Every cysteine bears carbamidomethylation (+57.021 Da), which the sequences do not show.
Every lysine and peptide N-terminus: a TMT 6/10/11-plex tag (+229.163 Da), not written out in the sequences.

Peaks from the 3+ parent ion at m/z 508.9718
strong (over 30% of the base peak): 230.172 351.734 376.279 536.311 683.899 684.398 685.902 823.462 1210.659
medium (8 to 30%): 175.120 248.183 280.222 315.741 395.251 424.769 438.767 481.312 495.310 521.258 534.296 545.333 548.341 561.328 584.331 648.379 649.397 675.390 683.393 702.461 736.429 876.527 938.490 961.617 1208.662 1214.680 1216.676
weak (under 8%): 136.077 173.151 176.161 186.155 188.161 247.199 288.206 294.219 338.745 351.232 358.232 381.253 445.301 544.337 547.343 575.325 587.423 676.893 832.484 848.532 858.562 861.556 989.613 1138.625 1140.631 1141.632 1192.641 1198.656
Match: KDSSLCK
Estimated confidence: high
PTMs: only the fixed ones
Calculated mass: 1523.8950 Da
Matched intensity: 39%
Bonds covered: 6 of 6
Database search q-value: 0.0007
From protein: Serotransferrin (TF, P02787)
Location: 509-515
Taxon: Homo sapiens
Order not shown by the fragments: none
Peak labels: intact tag at 230.172 | b1²⁺ at 294.219 | b2²⁺ at 351.734 | y1 at 376.279 | b3²⁺ at 395.251 | b4²⁺ at 438.767 | b5²⁺ at 495.310 | y2 at 536.311 | b6²⁺ at 575.325 | y3 at 649.397 | b2 at 702.461 | y4 at 736.429 | y5 at 823.462 | a4 at 848.532 | b4 at 876.527 | y6 at 938.490 | a5 at 961.617 | b5 at 989.613

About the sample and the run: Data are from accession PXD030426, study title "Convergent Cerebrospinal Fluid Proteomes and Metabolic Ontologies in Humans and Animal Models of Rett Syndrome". Species in the dataset: Homo sapiens and Rattus norvegicus. The proteins had been digested by trypsin. The measurements used Orbitrap Fusion Lumos as the mass spectrometer and HCD for fragmentation.